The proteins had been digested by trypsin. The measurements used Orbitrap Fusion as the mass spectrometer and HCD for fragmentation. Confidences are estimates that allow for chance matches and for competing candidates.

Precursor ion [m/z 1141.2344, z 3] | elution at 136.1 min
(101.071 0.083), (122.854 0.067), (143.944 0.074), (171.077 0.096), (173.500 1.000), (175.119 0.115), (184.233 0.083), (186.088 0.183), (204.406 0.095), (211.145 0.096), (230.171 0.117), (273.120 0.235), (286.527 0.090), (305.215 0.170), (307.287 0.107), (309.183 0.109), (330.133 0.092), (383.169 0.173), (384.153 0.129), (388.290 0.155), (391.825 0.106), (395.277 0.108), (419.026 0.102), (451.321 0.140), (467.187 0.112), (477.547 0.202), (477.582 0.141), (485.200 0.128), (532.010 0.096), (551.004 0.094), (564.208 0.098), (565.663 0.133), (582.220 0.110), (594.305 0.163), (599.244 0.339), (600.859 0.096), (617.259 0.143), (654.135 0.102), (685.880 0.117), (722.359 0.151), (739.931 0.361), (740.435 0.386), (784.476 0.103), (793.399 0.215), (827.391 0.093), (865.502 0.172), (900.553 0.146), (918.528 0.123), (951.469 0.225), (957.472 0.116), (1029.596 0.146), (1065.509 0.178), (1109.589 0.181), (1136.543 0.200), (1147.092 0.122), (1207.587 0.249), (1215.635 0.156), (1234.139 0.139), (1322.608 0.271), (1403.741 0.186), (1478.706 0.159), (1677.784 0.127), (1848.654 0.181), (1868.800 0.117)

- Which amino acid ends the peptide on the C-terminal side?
  Arginine, i.e. R.

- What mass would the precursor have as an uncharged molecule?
  That works out to 3420.681 Da: (m/z − 1.00728) × 3.

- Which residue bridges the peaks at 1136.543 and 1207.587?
  The step is 71.044; alanine (A) has residue mass 71.037 and matches it.

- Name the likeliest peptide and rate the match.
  {"QSGQTDPLQK(tmtpro)EEVQAGVDAANSAAQQYQR": 0.99}

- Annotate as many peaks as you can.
  101.071 a1
175.119 y1
273.120 b3
305.215 intact tag
383.169 b4-H2O
384.153 b4-NH3
485.200 b5-NH3
594.305 y4
599.244 b6-H2O
617.259 b6
722.359 y5
793.399 y6
827.391 b8
900.553 int. PLQK(tmtpro)E
951.469 y8
1029.596 int. PLQK(tmtpro)EE
1065.509 y9
1136.543 y10
1207.587 y11
1234.139 y20²⁺
1322.608 y12
1478.706 y14
1677.784 y16

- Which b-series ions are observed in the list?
  b3, b6 and b8.